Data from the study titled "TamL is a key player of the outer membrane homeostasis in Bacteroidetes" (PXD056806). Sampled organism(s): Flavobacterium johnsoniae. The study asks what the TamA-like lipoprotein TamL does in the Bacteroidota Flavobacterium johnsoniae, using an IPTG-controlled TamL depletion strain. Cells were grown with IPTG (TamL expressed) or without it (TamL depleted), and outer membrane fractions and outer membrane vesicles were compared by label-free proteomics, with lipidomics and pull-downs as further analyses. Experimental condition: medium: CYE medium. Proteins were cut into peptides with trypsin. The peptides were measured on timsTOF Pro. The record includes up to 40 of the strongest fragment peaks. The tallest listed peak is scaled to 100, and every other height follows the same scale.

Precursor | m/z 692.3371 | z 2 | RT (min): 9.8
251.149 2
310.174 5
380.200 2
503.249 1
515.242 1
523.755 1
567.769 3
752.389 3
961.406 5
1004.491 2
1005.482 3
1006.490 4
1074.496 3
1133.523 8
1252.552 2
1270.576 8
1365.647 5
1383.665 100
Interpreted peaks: 251.149 (b2), 310.174 (y2), 380.200 (b3), 752.389 (y6), 961.406 (b8), 1004.491 (y8), 1074.496 (b9), 1133.523 (y9), 1252.552 (y10-H2O), 1270.576 (y10), 1383.665 (parent)
Assignment: IHEHDNTNLYK (confidence 0.99)
Molecular formula: C60H90N18O20
Calculated mass: 1382.6579 Da
Bonds covered: 6 of 10